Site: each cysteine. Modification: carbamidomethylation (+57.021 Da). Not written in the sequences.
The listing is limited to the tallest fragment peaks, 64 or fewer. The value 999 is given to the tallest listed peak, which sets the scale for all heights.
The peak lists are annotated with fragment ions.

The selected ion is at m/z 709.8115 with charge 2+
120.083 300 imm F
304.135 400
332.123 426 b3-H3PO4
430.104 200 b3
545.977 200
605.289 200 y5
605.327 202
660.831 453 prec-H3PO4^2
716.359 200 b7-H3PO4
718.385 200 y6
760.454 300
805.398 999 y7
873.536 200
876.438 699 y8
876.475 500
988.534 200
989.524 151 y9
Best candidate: DS[+79.9663]FLASLTEAER
ID confidence: 90%
Mods: phosphorylation on S2
Mass error: -3.0 ppm
Intensity explained: 66%
Cleavages seen: 5 of 11
Observed mass: 1417.608 Da
Order not fixed by the main ion series: D1-F3, T8-R12

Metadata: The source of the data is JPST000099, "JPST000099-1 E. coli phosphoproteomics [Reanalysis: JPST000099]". The specimen is from Escherichia coli. Conditions of this sample: extract: phosphopeptide enrichment. The protease here was trypsin. Measured on TripleTOF 5600.